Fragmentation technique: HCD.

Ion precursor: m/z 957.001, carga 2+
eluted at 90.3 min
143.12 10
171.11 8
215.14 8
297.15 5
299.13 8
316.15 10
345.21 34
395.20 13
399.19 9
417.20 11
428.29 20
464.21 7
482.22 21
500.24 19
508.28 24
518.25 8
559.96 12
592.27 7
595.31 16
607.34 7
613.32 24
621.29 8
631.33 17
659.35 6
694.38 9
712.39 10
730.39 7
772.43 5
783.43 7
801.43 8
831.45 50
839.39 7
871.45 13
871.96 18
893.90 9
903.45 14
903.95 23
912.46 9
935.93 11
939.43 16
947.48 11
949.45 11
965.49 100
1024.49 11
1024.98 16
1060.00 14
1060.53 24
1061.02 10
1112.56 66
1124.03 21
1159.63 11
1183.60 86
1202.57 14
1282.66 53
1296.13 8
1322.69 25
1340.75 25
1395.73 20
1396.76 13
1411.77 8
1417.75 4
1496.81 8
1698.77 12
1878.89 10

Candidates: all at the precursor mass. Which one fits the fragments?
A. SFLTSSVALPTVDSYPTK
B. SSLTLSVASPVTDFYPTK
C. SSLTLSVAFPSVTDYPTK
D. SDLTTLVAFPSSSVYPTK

D - SDLTTLVAFPSSSVYPTK.

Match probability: 99%
Peak assignments: y9 (965.49) | y11 (1183.60) | y10 (1112.56) | y12 (1282.66) | y3 (345.21) | y4 (508.28) | b6-18 (613.32) | y13 (1395.73) | b5-18 (500.24) | b6 (631.33) | y9-18 (947.48) | b4 (417.20) | b3 (316.15) | b7-18 (712.39) | int(VA-28) (143.12) | b4-18 (399.19) | y6 (694.38) | int(PSSSVY) (621.29) | b8 (801.43) | int(LT) (215.14) | int(VA) (171.11) | y14 (1496.81) | b5 (518.25) | b7 (730.39) | b8-18 (783.43) | y5 (607.34)